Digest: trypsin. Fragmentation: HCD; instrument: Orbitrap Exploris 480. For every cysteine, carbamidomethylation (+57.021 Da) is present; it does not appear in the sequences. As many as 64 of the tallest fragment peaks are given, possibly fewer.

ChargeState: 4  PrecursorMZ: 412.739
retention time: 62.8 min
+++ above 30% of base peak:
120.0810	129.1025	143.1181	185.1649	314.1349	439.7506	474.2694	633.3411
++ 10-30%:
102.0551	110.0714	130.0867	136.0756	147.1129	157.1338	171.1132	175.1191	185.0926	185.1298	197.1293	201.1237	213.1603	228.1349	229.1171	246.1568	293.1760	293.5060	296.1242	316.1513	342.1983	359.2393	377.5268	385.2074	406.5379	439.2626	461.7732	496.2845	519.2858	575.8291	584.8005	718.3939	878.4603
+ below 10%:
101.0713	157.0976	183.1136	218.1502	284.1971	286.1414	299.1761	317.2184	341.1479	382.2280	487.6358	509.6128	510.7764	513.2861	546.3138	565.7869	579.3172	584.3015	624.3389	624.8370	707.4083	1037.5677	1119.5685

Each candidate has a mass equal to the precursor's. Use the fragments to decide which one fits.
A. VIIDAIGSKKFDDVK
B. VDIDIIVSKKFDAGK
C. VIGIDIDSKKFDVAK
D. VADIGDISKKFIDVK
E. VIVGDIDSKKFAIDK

Candidate C.

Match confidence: near certain, 99%
Ion assignments: 120.0810 -> F immonium | 129.1025 -> y1-H2O | 130.0867 -> y1-NH3 | 147.1129 -> y1 | 185.1649 -> a2 | 201.1237 -> y2-NH3 | 213.1603 -> b2 | 218.1502 -> y2 | 284.1971 -> internal IGI | 286.1414 -> internal GID | 316.1513 -> internal IDS | 317.2184 -> y3 | 461.7732 -> y8++ | 510.7764 -> y9-NH3++ | 519.2858 -> y9++ | 575.8291 -> y10++ | 579.3172 -> y5 | 624.3389 -> y11-H2O++ | 633.3411 -> y11++ | 707.4083 -> y6 | 718.3939 -> y13++ | 1037.5677 -> y9